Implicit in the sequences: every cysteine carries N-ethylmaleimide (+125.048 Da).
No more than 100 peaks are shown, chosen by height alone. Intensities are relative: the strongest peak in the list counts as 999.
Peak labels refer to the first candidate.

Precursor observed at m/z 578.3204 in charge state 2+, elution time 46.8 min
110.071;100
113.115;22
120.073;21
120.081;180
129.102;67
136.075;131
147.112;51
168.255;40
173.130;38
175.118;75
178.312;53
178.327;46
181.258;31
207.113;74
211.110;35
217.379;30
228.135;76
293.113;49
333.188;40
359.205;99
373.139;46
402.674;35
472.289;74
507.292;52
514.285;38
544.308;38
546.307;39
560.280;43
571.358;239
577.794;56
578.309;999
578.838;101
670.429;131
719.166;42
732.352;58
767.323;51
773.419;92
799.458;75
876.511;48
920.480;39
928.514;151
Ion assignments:
- y1, 175.118
- y3, 359.205
- y4, 472.289
- y5, 571.358
- y6, 670.429
- y8, 928.514
- b2, 228.135
- b2-NH3, 211.110
- int. NEE, 373.139
First choice: INEEVVLPSR
Confidence: 99%
Could also be: none found
PTMs: none
Molecular formula: C50H86N14O17
Theoretical neutral mass: 1154.6295 Da
Matched intensity: 25%
Bond coverage: 6 of 9
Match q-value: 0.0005
Measured neutral mass: 1154.626 Da
Stretches of unproven order: I1-N2, P8-S9

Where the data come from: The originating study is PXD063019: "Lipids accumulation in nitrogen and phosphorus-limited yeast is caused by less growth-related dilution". Species listed for the study: Yarrowia lipolytica and Rhodotorula toruloides. Experimental condition: strain: IFO0880; material: cells; method: label-free data-dependent acquisition, Orbitrap Fusion Lumos. Proteolysis: trypsin. Which fragmentation method? HCD.